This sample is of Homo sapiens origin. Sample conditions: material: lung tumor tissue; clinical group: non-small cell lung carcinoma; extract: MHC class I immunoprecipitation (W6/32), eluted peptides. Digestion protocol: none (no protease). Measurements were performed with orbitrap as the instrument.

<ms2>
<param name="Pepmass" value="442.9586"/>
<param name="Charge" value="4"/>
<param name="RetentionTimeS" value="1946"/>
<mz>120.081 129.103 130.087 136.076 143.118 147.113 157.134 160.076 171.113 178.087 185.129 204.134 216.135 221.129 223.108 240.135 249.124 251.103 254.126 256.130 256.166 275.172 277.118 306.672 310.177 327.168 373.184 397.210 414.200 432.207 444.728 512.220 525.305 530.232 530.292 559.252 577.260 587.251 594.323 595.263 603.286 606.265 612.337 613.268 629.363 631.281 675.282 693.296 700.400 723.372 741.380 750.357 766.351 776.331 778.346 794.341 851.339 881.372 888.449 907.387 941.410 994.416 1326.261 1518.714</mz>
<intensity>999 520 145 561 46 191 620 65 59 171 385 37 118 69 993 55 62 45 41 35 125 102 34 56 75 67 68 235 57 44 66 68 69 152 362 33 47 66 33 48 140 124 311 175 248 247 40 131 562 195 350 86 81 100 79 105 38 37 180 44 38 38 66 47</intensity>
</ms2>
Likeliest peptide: SYNRGDSTFESKSYK
Estimated probability: 98%
Modifications: none; Calculated mass: 1767.8064 Da; Bonds covered: 9 of 14; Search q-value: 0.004; Precursor neutral mass: 1767.805 Da
Ion assignments:
- y1+, 147.113
- y2+, 310.177
- y3+, 397.210
- y4+, 525.305
- y5+, 612.337
- y5++, 306.672
- y6+, 741.380
- y7+, 888.449
- y7++, 444.728
- y13+, 1518.714
- b2+, 251.103
- b6+, 693.296
- b8+, 881.372
- y1-H2O+, 129.103
- y1-NH3+, 130.087
- y5-H2O+, 594.323
- y6-H2O+, 723.372
- b6-H2O+, 675.282
- a2+, 223.108
- internal SK, 216.135
- internal TF-CO, 221.129
- internal TF, 249.124
- internal FE, 277.118
- internal ESKS, 432.207
- immonium F, 120.081
- immonium Y, 136.076